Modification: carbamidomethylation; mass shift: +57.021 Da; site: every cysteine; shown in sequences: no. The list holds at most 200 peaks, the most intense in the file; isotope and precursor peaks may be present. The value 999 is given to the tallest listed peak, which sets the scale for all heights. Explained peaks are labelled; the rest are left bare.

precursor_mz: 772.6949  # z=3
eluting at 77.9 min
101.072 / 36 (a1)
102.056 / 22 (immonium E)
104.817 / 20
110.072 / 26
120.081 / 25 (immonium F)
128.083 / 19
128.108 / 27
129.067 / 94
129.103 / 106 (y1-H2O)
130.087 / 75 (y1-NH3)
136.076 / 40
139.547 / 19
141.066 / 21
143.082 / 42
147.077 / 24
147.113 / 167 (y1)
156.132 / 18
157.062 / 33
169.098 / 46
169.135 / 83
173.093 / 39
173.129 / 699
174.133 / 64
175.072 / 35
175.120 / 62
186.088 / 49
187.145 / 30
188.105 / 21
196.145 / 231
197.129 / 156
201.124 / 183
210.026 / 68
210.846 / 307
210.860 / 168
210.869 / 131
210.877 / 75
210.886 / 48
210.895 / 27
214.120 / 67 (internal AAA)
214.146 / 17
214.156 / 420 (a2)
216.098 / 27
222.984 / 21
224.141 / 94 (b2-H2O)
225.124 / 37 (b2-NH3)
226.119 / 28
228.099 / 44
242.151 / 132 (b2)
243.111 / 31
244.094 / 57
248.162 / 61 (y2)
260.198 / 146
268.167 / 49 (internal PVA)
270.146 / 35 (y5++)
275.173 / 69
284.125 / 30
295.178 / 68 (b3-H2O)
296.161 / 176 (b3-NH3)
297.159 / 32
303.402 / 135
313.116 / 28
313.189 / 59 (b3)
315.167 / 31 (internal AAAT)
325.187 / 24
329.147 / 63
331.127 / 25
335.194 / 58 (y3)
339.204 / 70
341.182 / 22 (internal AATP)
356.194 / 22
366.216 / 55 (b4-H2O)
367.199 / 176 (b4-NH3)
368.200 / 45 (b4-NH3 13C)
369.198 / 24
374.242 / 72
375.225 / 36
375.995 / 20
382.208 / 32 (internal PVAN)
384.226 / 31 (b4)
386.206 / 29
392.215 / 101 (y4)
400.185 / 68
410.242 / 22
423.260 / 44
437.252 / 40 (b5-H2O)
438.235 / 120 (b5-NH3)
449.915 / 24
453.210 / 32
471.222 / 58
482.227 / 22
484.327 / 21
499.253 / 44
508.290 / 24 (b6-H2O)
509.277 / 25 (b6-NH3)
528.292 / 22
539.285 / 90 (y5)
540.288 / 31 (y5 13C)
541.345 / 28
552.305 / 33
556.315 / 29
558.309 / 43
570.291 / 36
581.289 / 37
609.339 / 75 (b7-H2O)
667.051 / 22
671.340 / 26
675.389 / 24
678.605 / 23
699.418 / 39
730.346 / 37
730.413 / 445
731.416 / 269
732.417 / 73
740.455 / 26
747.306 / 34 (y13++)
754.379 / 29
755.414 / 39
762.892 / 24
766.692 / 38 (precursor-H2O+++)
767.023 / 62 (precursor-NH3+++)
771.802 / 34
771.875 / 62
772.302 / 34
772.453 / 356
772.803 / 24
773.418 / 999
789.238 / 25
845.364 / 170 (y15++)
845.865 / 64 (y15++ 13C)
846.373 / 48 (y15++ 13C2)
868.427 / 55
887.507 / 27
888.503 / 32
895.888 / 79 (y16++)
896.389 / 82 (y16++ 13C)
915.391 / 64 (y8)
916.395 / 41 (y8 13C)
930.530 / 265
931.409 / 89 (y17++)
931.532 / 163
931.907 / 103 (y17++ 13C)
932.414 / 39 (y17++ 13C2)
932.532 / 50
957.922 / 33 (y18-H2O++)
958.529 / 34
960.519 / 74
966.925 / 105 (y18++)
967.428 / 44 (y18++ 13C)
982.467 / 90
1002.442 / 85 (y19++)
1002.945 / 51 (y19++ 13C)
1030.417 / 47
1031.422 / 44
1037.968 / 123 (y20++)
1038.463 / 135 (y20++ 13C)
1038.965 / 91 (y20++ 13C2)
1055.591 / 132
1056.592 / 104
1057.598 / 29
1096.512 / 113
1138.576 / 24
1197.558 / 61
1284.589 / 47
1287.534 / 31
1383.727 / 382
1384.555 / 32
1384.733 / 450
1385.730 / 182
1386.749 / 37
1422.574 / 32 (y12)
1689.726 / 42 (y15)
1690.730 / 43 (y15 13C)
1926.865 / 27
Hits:
- QIAAAATPVANQQDSCEFGSTK plus a sodium ion in place of a proton (+21.982 Da), site not determined (good)
From protein: Phosphate carrier protein, mitochondrial (Mpcp2, Q9XZE4); Organism: Drosophila melanogaster

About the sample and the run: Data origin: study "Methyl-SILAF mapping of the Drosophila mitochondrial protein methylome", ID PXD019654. Source organism: Drosophila melanogaster. Digest: trypsin. Fragmentation | HCD.